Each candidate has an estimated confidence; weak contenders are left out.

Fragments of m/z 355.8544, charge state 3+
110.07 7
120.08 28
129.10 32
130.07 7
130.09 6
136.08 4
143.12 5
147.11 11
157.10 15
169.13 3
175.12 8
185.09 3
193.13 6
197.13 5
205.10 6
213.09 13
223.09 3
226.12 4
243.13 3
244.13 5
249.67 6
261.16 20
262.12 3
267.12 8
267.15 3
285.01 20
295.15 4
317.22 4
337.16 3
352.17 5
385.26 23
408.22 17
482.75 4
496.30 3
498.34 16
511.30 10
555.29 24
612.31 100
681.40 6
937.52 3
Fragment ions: 147.11 [y1] | 317.22 [y3] | 511.30 [y5] | 681.40 [y7] | 482.75 [y9(2+)] | 129.10 [y1-18] | 130.09 [y1-17] | 110.07 [imm(H)]
Leading candidate: TN[Ammonia-loss]WGIGHGLK
How sure: uncertain
Competing matches: nothing close
Precursor neutral mass: 1064.541 Da

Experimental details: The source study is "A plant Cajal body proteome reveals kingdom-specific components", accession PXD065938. The sample material stems from Nicotiana benthamiana. Conditions of this sample: material: leaf nuclear fractions and isolated Cajal bodies; extract: fluorescence-activated sorted nuclei and particles, crosslink reversed; method: label-free, Orbitrap Exploris 480, top20 HCD; pooled peak list. Proteins were cut into peptides with trypsin. Processing: isotope clusters collapsed and converted to charge 1; other peaks left as measured.